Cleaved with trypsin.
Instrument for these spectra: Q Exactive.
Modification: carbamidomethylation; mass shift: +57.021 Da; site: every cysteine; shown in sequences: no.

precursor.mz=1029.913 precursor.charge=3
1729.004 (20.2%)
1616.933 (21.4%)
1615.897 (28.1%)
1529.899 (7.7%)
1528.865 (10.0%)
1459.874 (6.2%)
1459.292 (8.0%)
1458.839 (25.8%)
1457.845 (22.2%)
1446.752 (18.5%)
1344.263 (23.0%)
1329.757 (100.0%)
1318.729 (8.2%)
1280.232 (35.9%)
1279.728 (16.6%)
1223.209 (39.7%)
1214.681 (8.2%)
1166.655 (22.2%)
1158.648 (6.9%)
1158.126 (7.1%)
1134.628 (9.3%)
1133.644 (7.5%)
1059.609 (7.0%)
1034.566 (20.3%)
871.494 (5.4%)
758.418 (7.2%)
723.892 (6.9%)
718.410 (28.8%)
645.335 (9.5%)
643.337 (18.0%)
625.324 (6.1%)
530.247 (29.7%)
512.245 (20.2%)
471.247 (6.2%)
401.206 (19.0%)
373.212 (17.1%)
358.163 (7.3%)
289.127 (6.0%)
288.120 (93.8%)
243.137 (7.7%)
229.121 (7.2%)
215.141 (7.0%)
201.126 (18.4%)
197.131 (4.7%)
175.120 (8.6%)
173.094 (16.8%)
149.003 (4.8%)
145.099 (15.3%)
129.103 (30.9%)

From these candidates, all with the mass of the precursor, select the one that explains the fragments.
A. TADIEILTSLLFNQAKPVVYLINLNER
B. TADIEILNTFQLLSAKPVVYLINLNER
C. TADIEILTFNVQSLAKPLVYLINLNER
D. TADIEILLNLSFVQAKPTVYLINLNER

The peptide is TADIEILNTFQLLSAKPVVYLINLNER (B). Matched b and y ions by option: 18 for A, 20 for B, 15 for C and 15 for D.

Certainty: high
Ion assignments:
175.120	y1
645.335	y5
758.418	y6
871.494	y7
1034.566	y8
1133.644	y9
1329.757	y11
1457.845	y12
1528.865	y13
1615.897	y14
1729.004	y15
1166.655	y20^2
1223.209	y21^2
1279.728	y22^2
1344.263	y23^2
173.094	b2
288.120	b3
401.206	b4
530.247	b5
643.337	b6
1214.681	y10-H2O
1158.126	y20-NH3^2
512.245	b5-H2O
625.324	b6-H2O
145.099	a2
373.212	a4
197.131	internal PV
201.126	internal LS
215.141	internal IE-CO
229.121	internal DI
243.137	internal IE
358.163	internal DIE
471.247	internal DIEI
1280.232	y22^2 isotope
1458.839	y12 isotope